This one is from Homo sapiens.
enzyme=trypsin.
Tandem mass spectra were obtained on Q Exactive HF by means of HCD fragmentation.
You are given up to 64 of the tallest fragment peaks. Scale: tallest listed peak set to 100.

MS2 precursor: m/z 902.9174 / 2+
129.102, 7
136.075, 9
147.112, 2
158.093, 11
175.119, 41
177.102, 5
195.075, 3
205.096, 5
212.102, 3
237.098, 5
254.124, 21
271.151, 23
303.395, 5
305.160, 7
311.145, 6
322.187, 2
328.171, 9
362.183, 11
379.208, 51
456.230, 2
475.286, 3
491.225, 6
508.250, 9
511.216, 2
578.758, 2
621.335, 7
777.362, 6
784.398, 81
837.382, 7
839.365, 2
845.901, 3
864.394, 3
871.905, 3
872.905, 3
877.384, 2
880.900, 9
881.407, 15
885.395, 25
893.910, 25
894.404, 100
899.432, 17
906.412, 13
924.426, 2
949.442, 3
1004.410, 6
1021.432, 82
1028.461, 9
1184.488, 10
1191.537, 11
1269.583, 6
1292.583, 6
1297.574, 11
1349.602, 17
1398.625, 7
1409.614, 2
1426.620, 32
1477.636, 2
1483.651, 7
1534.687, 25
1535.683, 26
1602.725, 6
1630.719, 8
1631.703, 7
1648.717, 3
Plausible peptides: {"NRGQGTYEDYLEGFR": "99%"}
Modifications: none
Error: +1.5 ppm
Backbone bonds with an ion: 14 of 14
Protein's organism: Homo sapiens
Measured neutral mass: 1803.820 Da
Residues the ladder does not order: none
Interpreted peaks: 175.119 -> y(1), 322.187 -> y(2), 379.208 -> y(3), 508.250 -> y(4), 621.335 -> y(5), 784.398 -> y(6), 899.432 -> y(7), 1028.461 -> y(8), 1191.537 -> y(9), 1292.583 -> y(10), 1349.602 -> y(11), 1477.636 -> y(12), 1534.687 -> y(13), 845.901 -> y(14)²⁺, 271.151 -> b(2), 328.171 -> b(3), 456.230 -> b(4), 777.362 -> b(7), 906.412 -> b(8), 1021.432 -> b(9), 511.216 -> b(9)²⁺, 1184.488 -> b(10), 1297.574 -> b(11), 1426.620 -> b(12), 1483.651 -> b(13), 1630.719 -> b(14), 158.093 -> y(1)-NH3, 305.160 -> y(2)-NH3, 362.183 -> y(3)-NH3, 491.225 -> y(4)-NH3, 881.407 -> y(7)-H2O, 837.382 -> y(14)-NH3²⁺, 254.124 -> b(2)-NH3, 311.145 -> b(3)-NH3, 1004.410 -> b(9)-NH3, 1409.614 -> b(12)-NH3, 1269.583 -> a(11), 1398.625 -> a(12), 1602.725 -> a(14), 893.910 -> parent-H2O²⁺, 894.404 -> parent-NH3²⁺, 177.102 -> int(GF-CO), 205.096 -> int(GF), 136.075 -> imm. Y, 1535.683 -> y(13) M+1